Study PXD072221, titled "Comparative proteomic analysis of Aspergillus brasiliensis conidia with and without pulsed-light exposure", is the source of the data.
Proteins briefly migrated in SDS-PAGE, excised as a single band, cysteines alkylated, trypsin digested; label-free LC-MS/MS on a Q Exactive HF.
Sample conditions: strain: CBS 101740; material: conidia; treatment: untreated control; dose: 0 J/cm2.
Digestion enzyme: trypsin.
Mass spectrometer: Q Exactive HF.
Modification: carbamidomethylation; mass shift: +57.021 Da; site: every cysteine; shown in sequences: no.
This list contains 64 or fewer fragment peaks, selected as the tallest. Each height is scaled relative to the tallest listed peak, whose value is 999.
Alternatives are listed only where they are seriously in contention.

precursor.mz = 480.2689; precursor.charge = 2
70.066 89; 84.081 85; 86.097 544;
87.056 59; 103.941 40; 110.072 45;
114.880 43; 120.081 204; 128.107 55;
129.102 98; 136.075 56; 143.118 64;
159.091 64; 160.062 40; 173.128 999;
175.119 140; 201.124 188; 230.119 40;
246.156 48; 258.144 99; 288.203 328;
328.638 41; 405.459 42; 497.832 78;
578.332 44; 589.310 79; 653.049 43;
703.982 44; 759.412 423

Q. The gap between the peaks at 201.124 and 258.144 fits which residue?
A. A gap of 57.020 fits glycine (G), residue mass 57.021.

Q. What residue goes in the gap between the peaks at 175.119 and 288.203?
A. The observed gap, 113.084, agrees with the residue mass of leucine or isoleucine (L/I), 113.084.

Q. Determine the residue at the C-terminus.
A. Arginine, written R.

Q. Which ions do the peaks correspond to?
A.
175.119	y1
288.203	y2
589.310	y4
759.412	y6
201.124	b2
258.144	b3
173.128	a2
86.097	imm. L/I
159.091	imm. W

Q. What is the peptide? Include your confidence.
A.
- SIGLWDLR | confident

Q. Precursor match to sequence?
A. Expected m/z 480.2691; deviation -0.4 ppm.

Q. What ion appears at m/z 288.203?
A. The peak at m/z 288.203 belongs to y2, i.e. the last 2 residues (LR), charge 1+.

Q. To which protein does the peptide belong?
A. Histone acetyltransferase type B subunit 2 (ASPBRDRAFT_45728, A0A1L9UCN1), residues 310 to 317.

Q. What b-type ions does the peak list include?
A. b2 and b3.